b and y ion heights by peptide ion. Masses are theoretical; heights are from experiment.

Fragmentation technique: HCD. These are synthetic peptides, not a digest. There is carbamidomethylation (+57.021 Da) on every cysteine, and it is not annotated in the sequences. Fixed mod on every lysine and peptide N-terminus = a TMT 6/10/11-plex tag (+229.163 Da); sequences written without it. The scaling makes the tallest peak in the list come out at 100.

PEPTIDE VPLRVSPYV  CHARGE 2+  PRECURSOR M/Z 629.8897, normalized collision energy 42
m=329.239 i=100 b1
m=930.541 i=75 y8
m=348.242 i=26 b4++
m=378.202 i=20 y3
m=281.150 i=17 y2
m=539.375 i=17 b3
m=441.292 i=9 b6++
m=465.234 i=6 y4
m=426.291 i=5 b2
m=571.350 i=5 b8++
m=397.776 i=3 b5++
m=720.404 i=3 y6
m=833.488 i=3 y7
m=881.577 i=3 b6
m=118.086 i=2 y1
m=489.819 i=2 b7++
m=695.477 i=2 b4

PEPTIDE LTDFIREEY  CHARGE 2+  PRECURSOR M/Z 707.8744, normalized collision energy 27
m=856.420 i=100 y6
m=617.337 i=79 b8++
m=559.329 i=76 b3
m=1072.495 i=33 y8
m=488.295 i=24 b6++
m=706.397 i=22 b4
m=343.254 i=17 b1
m=819.481 i=15 b5
m=552.816 i=12 b7++
m=971.447 i=10 y7
m=444.302 i=6 b2
m=182.081 i=3 y1

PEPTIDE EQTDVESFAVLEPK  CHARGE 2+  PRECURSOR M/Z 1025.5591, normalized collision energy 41
m=473.328 i=100 y2
m=703.346 i=60 b4
m=359.213 i=23 b1
m=487.271 i=20 b2
m=376.276 i=19 y1
m=802.414 i=14 b5
m=931.457 i=14 b6
m=1018.489 i=10 b7
m=588.319 i=8 b3
m=1236.595 i=8 b9
m=602.371 i=7 y3
m=1165.557 i=6 b8
m=715.455 i=5 y4
m=560.334 i=4 y8++
m=1335.663 i=3 b10
m=814.524 i=2 y5
m=885.561 i=1 y6

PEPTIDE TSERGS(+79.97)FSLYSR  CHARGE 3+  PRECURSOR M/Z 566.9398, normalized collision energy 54
m=175.119 i=100 y1
m=331.218 i=37 b1
m=418.250 i=33 b2
m=547.292 i=25 b3
m=425.214 i=21 y3
m=262.151 i=20 y2
m=352.200 i=18 b4++
m=625.330 i=14 y5
m=538.298 i=11 y4
m=380.711 i=5 b5++
m=772.399 i=3 y6

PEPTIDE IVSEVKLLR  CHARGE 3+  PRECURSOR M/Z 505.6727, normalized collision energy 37
m=557.865 i=100 b6++
m=614.407 i=67 b7++
m=175.119 i=56 y1
m=670.950 i=54 b8++
m=586.882 i=43 y8++
m=658.397 i=36 b4
m=429.310 i=23 y5++
m=343.254 i=21 b1
m=442.323 i=15 b2
m=1073.688 i=13 y7
m=537.348 i=11 y7++
m=529.355 i=8 b3
m=757.466 i=8 b5
m=1172.756 i=8 y8
m=288.203 i=5 y2
m=401.287 i=5 y3
m=857.613 i=5 y5
m=493.832 i=3 y6++
m=758.545 i=3 y4
m=986.656 i=3 y6

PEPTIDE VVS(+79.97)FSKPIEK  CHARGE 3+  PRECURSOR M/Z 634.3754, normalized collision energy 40
m=715.455 i=100 y4
m=376.276 i=91 y1
m=329.239 i=72 b1
m=505.318 i=41 y2
m=428.307 i=30 b2
m=653.910 i=18 y7++
m=580.376 i=15 y6++
m=618.402 i=15 y3
m=536.860 i=12 y5++
m=358.231 i=5 y4++
m=593.836 i=4 b6++

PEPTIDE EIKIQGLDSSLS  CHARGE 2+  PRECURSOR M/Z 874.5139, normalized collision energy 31
m=678.419 i=100 b8++
m=765.451 i=72 b10++
m=821.993 i=49 b11++
m=721.935 i=30 b9++
m=620.905 i=17 b7++
m=359.213 i=9 b1
m=564.363 i=9 b6++
m=472.297 i=5 b2
m=829.555 i=5 b3
m=942.639 i=5 b4
m=1070.697 i=5 b5
m=219.134 i=2 y2
m=806.389 i=2 y8
m=1276.731 i=2 y10
m=1127.719 i=1 b6
m=1240.803 i=1 b7
m=1355.830 i=1 b8
m=1389.815 i=1 y11

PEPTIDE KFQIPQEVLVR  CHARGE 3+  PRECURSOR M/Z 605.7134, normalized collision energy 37
m=431.781 i=100 b3++
m=840.494 i=75 y7
m=488.323 i=41 b4++
m=665.400 i=40 b7++
m=175.119 i=26 y1
m=714.934 i=22 b8++
m=862.555 i=14 b3
m=367.752 i=12 b2++
m=486.340 i=12 y4
m=600.879 i=12 b6++
m=420.751 i=10 y7++
m=615.382 i=9 y5
m=743.441 i=9 y6
m=975.639 i=9 b4
m=294.218 i=8 b1++
m=771.476 i=8 b9++
m=953.578 i=8 y8
m=1228.705 i=7 y10
m=821.011 i=5 b10++
m=587.428 i=4 b1
m=1081.636 i=4 y9
m=387.271 i=3 y3
m=734.497 i=3 b2
m=274.187 i=2 y2
m=536.850 i=1 b5++

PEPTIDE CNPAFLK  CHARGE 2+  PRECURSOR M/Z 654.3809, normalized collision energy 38
m=804.518 i=100 y5
m=504.244 i=98 b2
m=376.276 i=94 y1
m=390.201 i=90 b1
m=489.360 i=50 y2
m=636.428 i=48 y3
m=819.402 i=43 b5
m=672.334 i=42 b4
m=918.561 i=32 y6
m=932.486 i=25 b6
m=707.465 i=14 y4
m=601.297 i=11 b3

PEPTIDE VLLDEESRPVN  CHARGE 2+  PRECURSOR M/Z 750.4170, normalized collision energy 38
m=670.434 i=100 b4
m=329.239 i=99 b1
m=572.315 i=66 y5
m=586.330 i=65 b8++
m=442.323 i=60 b2
m=928.519 i=52 b6
m=830.400 i=50 y7
m=1171.595 i=46 y10
m=329.182 i=44 y3
m=799.476 i=44 b5
m=684.390 i=35 b10++
m=1058.511 i=27 y9
m=555.407 i=23 b3
m=701.358 i=22 y6
m=945.427 i=18 y8
m=1015.551 i=17 b7
m=634.856 i=16 b9++
m=133.061 i=7 y1

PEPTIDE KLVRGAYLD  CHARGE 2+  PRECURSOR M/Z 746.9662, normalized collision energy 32
m=680.447 i=100 b8++
m=623.905 i=92 b7++
m=478.344 i=36 b4++
m=542.374 i=18 b6++
m=587.428 i=17 b1
m=247.129 i=8 y2
m=799.581 i=8 b3
m=906.504 i=8 y8
m=506.855 i=7 b5++
m=694.352 i=6 y6
m=793.420 i=6 y7
m=700.512 i=4 b2
m=1246.804 i=4 b7
m=134.045 i=3 y1
m=410.192 i=2 y3